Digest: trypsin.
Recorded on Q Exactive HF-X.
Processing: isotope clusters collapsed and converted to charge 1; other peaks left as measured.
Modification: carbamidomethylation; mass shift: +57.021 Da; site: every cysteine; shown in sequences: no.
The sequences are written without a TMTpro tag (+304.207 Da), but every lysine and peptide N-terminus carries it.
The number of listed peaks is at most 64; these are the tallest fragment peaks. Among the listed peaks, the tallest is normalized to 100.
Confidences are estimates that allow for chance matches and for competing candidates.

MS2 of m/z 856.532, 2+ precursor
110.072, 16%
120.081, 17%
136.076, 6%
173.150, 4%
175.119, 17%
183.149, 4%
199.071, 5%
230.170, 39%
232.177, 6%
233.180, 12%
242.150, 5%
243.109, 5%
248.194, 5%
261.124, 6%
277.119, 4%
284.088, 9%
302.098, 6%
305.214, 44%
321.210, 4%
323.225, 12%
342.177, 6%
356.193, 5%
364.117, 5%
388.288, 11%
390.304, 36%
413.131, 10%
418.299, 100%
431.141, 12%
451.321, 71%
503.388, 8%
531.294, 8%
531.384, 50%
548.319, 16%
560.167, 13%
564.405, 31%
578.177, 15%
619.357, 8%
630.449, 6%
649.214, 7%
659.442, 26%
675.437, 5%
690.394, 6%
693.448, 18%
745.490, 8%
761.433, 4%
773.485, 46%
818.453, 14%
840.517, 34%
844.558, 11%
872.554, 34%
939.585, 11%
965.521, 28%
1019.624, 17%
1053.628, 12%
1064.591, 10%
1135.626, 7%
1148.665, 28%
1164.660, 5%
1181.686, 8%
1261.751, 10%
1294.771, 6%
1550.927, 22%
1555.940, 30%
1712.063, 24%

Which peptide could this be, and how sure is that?
LIQNVFEIK
Confidence: 99%
Competing matches: nothing close

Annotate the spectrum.
b1	418.30
y1	451.32
b2	531.38
b4	773.49
tag ion	305.21
a1	390.30
y4	840.52
b5	872.55
y2	564.41
b7	1148.67
b3	659.44
precursor	1712.06
y3	693.45
b6	1019.62
imm F	120.08
y6	1053.63
y5	939.59
a5	844.56
b8	1261.75
a2	503.39
a4	745.49
y7	1181.69
y8	1294.77
QNV internal	342.18
y7-NH3	1164.66
QN internal	243.11
IQ internal	242.15
IQN internal	356.19
y3-H2O	675.44
FE internal	277.12

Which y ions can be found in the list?
y1, y2, y3, y4, y5, y6, y7 and y8.

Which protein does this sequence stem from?
Exocyst complex component 5 (EXOC5, O00471), residues 275 to 283.